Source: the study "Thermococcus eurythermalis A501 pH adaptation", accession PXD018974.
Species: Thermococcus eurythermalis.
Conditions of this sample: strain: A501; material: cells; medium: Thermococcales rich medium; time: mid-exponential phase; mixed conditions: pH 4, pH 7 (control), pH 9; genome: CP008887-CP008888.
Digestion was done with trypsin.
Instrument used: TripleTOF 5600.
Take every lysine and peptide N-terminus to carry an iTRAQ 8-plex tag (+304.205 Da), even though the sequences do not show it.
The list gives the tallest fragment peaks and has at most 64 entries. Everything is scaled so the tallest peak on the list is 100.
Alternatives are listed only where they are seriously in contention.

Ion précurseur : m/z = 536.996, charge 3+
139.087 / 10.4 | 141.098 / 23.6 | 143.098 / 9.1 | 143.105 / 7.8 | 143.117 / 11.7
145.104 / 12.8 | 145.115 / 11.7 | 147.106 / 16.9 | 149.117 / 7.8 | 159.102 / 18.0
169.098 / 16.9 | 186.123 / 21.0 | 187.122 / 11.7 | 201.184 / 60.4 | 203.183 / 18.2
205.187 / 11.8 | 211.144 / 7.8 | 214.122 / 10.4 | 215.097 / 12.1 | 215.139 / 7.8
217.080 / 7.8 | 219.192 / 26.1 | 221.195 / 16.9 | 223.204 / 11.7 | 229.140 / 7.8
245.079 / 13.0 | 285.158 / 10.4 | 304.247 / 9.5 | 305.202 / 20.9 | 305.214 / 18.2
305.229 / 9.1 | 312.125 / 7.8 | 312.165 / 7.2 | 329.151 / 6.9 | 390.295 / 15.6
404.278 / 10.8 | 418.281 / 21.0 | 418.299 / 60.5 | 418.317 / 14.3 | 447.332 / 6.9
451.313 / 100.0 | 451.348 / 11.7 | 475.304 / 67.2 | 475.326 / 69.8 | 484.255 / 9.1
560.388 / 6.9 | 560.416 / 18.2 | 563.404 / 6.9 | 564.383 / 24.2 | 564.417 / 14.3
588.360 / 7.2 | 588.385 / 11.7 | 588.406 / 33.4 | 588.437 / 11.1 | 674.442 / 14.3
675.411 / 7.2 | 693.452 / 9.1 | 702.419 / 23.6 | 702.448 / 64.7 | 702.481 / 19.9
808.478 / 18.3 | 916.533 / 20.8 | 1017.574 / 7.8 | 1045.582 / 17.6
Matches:
1) LGINVDEIK, probability 0.99
Modifications: only the fixed ones
Protein match: Chromosome partition protein Smc (smc, A0A097QW45)
Precursor neutral mass: 1607.966 Da
Order taken from the database: none
Annotated peaks: 285.158 -> int. GIN; 305.214 -> cleaved tag; 329.151 -> int. NVD; 390.295 -> a1; 418.299 -> b1; 447.332 -> a2; 451.313 -> y1; 475.326 -> b2; 560.416 -> a3; 564.417 -> y2; 588.406 -> b3; 693.452 -> y3; 702.448 -> b4; 808.478 -> y4; 916.533 -> b6; 1045.582 -> b7